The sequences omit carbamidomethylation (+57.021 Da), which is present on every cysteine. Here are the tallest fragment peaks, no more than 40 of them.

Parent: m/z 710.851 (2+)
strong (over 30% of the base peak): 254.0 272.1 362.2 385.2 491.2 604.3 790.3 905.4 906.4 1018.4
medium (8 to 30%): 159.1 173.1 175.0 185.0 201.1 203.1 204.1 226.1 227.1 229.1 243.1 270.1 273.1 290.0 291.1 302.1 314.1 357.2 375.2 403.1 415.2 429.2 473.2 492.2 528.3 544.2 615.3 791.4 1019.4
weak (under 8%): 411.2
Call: DSSLIDWLEASGK [very strong]
Formula: C62H97N15O23 | Calculated mass: 1419.6882 Da | Bonds covered: 10 of 12 | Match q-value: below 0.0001 | From protein: DUF3134 domain-containing protein (Tery_4590, Q10W08) | Protein positions: 290-302 | Taxon: Trichodesmium erythraeum
Peak identities: 159.1 is imm W, 175.0 is a2, 185.0 is b2-H2O, 203.1 is b2, 204.1 is y2, 272.1 is b3-H2O, 290.0 is b3, 291.1 is y3, 362.2 is y4, 375.2 is a4, 385.2 is b4-H2O, 403.1 is b4, 473.2 is y5-H2O, 491.2 is y5, 492.2 is y5 isotope, 604.3 is y6, 790.3 is y7, 791.4 is y7 isotope, 905.4 is y8, 906.4 is y8 isotope, 1018.4 is y9, 1019.4 is y9 isotope

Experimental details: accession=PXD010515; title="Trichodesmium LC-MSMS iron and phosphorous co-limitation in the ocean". The sample was prepared from Trichodesmium erythraeum IMS101. Sample conditions: strain: IMS101. Protease for the digest: trypsin. Instrument used: Orbitrap Fusion. Low-resolution MS/MS; allow 0.5 m/z on fragment masses.